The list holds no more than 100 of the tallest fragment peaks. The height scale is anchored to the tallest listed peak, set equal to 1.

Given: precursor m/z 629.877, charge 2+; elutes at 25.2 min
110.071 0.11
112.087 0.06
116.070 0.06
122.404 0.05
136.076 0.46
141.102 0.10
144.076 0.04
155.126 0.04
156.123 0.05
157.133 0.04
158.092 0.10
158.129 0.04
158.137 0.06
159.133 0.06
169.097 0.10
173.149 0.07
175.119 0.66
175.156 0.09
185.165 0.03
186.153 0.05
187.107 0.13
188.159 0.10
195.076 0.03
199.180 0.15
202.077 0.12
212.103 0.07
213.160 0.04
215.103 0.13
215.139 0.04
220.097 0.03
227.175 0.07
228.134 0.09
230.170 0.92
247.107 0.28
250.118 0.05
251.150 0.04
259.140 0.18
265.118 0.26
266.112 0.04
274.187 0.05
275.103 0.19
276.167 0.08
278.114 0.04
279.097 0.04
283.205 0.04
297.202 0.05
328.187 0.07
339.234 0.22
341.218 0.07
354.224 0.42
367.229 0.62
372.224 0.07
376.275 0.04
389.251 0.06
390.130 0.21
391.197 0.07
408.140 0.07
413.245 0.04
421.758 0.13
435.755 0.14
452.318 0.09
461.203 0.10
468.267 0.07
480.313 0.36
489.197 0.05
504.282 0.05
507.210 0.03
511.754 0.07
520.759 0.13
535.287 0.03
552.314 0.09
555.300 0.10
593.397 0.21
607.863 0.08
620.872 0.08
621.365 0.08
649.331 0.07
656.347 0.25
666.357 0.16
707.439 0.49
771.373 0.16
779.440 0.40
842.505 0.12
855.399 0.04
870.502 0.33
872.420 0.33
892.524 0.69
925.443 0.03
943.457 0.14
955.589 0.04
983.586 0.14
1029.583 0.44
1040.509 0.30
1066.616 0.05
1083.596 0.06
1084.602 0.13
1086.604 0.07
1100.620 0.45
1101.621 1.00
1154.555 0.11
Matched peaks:
y(1) +R	175.119
y(2) +T	276.167
y(3) +L	389.251
y(4) +Y	552.314
y(5) +N	666.357
y(6) +I	779.440
y(7) +I	892.524
b(1) +(+229.16)-H	367.229
b(2) +I	480.313
b(3) +I	593.397
b(4) +N	707.439
b(4)(2+)	354.224
b(5) +Y	870.502
b(5)(2+)	435.755
b(6) +L	983.586
y(1)-17	158.092
y(2)-17	259.140
y(3)-17	372.224
y(4)-17	535.287
y(5)-17	649.331
b(7)-18	1066.616
a(1)	339.234
a(2)	452.318
a(5)	842.505
a(6)	955.589
p-18(2+)	620.872
p-17(2+)	621.365
int. II-28	199.180
int. LT	215.139
int. II	227.175
int. IN	228.134
int. NY-28	250.118
int. NY	278.114
int. IIN	341.218
int. INY	391.197
int. IINY	504.282
imm. H	110.071
imm. R-17	112.087
imm. Y	136.076
tag ion	230.170
Assignment: (+229.16)-HIINYLTR - near certain
Elemental formula: C55[13C]4H96N15[15N]O14
Theoretical neutral mass: 1257.7396 Da
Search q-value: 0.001
Protein: Transcription-repair-coupling factor (mfd, A0A411DR78)
Protein positions: 1073-1080
Observed mass: 1257.739 Da
Order taken from the database: none

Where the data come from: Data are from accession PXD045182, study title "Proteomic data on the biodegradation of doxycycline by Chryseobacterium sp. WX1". Organism of origin: Chryseobacterium sp. P567. Sample details: strain: WX1; material: cells; time: 24 h; medium: doxycycline degradation medium. Cleavage enzyme: trypsin. MS/MS on Orbitrap Exploris 480, fragmentation by HCD.